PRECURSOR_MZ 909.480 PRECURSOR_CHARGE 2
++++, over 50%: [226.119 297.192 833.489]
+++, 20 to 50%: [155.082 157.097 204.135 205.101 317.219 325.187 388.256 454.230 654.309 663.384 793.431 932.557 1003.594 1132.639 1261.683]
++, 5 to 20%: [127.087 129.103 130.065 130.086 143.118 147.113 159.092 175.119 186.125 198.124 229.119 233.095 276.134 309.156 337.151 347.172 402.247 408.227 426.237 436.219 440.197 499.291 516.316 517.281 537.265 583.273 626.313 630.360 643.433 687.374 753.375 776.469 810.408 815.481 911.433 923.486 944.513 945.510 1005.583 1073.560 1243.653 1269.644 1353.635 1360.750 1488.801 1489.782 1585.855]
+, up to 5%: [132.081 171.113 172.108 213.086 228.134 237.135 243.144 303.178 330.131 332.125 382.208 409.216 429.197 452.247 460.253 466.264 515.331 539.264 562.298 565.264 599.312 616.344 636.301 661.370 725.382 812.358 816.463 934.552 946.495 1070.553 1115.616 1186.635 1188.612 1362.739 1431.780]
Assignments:
- y1+ +K, 147.113
- y2+ +G, 204.135
- y3+ +L, 317.219
- y4+ +A, 388.256
- y5+ +Q, 516.316
- y6+ +F, 663.384
- y7+ +L, 776.469
- y8+ +G, 833.489
- y9+ +V, 932.557
- y10+ +A, 1003.594
- y11+ +E, 1132.639
- y12+ +E, 1261.683
- y13+ +V, 1360.750
- y14+ +A, 1431.780
- y15+ +G, 1488.801
- y16+ +P, 1585.855
- y16++, 793.431
- b2+ +TM, 233.095
- y1-H2O+, 129.103
- y1-NH3+, 130.086
- y2-H2O+, 186.125
- y5-NH3+, 499.291
- y8-NH3+, 816.463
- y11-NH3+, 1115.616
- b5-H2O+, 440.197
- b6-H2O+, 539.264
- a2+, 205.101
- internal-PGA, 226.119
- internal-GAV, 228.134
- internal-PGAV, 325.187
- internal-EEA, 330.131
- internal-FQA, 347.172
- internal-AVEE, 429.197
- internal-PGAVE, 454.230
- internal-LFQA, 460.253
- internal-PGAVEE, 583.273
Assignment: TMPGAVEEAVGLFQALGK (confident)
Modified residues: none
Formula: C81H132N20O25S
Monoisotopic mass: 1816.9393 Da
Matched intensity: 56%
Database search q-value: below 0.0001
Measured neutral mass: 1816.945 Da
Likely interfering peptide: DSFPDLHVVVEDWIEEGDKIVQR (3+), giving y1+ 175.119, y2+ 303.178, y3+ 402.247, y4+ 515.331, b7+ 812.358, b8+ 911.433, y8+ 944.513, y9+ 1073.560, b12+ 1353.635

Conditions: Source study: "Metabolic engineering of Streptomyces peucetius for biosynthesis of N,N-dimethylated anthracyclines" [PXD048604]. The sample analysed here came from Streptomyces peucetius subsp. caesius. The peptides come from proteins digested with trypsin. Acquired on Q Exactive HF with HCD.